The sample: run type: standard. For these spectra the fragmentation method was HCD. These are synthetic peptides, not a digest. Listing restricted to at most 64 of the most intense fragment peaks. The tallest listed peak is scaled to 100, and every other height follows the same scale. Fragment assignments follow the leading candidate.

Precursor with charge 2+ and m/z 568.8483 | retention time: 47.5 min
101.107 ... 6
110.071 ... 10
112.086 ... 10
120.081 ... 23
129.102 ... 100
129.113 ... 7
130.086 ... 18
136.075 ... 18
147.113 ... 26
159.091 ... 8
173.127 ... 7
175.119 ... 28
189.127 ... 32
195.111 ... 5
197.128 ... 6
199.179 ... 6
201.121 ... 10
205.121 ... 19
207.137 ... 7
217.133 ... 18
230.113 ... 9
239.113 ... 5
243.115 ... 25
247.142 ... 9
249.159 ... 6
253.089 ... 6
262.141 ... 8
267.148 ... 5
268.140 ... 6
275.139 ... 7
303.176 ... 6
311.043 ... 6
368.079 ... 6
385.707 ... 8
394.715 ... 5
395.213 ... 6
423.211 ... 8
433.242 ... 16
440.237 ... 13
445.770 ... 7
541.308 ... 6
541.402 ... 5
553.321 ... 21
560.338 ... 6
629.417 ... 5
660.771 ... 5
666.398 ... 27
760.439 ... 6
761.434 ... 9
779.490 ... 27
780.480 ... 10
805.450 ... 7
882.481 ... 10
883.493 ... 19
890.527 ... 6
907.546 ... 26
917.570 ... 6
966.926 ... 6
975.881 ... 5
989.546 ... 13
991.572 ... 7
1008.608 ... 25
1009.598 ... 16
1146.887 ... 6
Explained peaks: 101.107 a(1); 110.071 H immonium; 112.086 R-NH3 immonium; 129.113 R immonium; 175.119 y(1); 303.176 y(2); 423.211 y(3)-NH3; 440.237 y(3); 553.321 y(4); 560.338 precursor-NH3 2+; 666.398 y(5); 779.490 y(6); 890.527 y(7)-NH3; 907.546 y(7); 991.572 y(8)-NH3
Peptide call: KTQLIIHQR
Confidence in the match: 0.99
Other contenders: none close
PTMs: none
Calculated monoisotopic mass: 1135.6826 Da
Matched intensity: 25%
Residues whose order the peaks leave open: K1-T2